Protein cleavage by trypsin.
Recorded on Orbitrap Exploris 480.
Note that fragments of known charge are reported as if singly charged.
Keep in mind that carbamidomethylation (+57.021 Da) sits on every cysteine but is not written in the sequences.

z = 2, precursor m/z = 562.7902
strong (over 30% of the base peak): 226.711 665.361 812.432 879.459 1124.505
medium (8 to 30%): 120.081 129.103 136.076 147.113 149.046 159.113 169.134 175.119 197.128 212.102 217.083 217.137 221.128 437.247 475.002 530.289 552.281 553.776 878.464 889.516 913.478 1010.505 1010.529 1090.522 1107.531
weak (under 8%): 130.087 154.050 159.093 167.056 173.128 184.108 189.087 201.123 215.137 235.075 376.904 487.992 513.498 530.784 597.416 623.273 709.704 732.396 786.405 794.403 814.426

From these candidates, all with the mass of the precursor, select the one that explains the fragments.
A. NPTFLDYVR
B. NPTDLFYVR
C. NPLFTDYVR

A, peptide NPTFLDYVR.

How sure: 99%
Fragment matches: 175.119: y1, 437.247: y3, 552.281: y4, 665.361: y5, 812.432: y6, 913.478: y7, 1010.529: y8, 212.102: b2, 184.108: a2, 553.776: precursor-H2O^2+, 120.081: imm F, 136.076: imm Y